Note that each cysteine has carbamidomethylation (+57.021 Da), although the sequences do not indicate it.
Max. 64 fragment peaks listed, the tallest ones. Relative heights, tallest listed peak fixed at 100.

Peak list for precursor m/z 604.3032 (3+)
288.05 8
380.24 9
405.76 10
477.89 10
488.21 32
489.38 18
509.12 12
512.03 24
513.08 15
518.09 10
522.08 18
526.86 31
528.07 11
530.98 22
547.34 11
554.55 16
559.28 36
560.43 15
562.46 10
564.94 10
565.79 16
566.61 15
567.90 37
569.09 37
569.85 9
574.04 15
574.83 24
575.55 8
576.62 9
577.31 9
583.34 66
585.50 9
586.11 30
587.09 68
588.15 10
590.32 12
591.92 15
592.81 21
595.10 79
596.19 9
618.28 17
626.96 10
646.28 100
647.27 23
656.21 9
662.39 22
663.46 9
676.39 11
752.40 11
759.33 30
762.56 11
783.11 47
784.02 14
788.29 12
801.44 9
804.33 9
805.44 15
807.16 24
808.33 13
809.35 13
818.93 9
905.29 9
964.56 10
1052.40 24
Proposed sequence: VFDKDQDGFISAAELR
Match confidence: almost certain
Modified residues: none; Chemical formula: C80H123N21O27; Precursor error: -1.1 ppm; Share of listed intensity explained: 37%; Backbone bonds with an ion: 8 of 15; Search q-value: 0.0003; Neutral mass: 1809.888 Da
Fragment matches:
| m/z | ion |
|---|---|
| 288.05 | y2 |
| 488.21 | y4 |
| 559.28 | y5 |
| 646.28 | y6 |
| 759.33 | y7 |
| 783.11 | y14(2+) |
| 905.29 | b8 |
| 1052.40 | b9 |
| 526.86 | b9(2+) |
| 583.34 | b10(2+) |
| 626.96 | b11(2+) |
| 662.39 | b12(2+) |
| 762.56 | b14(2+) |
| 818.93 | b15(2+) |
| 560.43 | y5 isotope |
| 647.27 | y6 isotope |

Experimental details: Protease used: trypsin. The method of fragmentation was CID. Fragments were measured at unit resolution, so match them within 0.5 m/z.